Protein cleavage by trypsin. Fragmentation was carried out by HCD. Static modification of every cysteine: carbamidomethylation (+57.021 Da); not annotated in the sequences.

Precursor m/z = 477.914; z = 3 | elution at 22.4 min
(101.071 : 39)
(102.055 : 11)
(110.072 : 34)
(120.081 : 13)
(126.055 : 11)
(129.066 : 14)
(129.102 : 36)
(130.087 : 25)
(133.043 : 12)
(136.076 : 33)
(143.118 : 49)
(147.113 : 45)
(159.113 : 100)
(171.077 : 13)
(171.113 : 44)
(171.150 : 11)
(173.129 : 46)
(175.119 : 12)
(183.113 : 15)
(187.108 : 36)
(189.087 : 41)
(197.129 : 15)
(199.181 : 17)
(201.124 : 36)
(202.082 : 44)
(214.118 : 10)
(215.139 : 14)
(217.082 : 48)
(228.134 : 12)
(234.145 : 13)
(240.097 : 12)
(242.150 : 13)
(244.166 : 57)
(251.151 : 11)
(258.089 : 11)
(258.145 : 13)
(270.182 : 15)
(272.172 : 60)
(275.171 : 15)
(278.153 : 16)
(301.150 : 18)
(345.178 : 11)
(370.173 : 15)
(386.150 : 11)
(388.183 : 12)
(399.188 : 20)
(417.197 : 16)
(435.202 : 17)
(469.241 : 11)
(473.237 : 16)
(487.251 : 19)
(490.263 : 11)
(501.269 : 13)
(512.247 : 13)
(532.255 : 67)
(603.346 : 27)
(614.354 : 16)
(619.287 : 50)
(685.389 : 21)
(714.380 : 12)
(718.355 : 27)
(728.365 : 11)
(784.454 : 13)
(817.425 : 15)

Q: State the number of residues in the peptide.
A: 13 amino acid residues.

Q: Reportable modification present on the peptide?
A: No.

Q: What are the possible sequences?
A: SVSNVQVVSPCQK
Match confidence: 99%

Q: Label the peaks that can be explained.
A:
  101.071 Imm-Q
  129.102 y1-18
  130.087 y1-17
  133.043 Imm-C(cam)
  147.113 y1
  159.113 a2
  187.108 b2
  258.145 y2-17
  275.171 y2
  301.150 internal VSN
  370.173 b4-18
  386.150 internal PCQ
  388.183 b4
  435.202 y3
  469.241 b5-18
  487.251 b5
  532.255 y4
  619.287 y5
  714.380 b7
  718.355 y6
  817.425 y7

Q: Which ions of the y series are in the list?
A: y1, y2, y3, y4, y5, y6 and y7.

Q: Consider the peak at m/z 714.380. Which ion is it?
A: m/z 714.380 corresponds to b7, i.e. the first 7 residues (SVSNVQV), charge 1+.

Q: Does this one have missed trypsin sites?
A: None were missed.

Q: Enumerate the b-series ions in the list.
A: b2, b4, b5 and b7.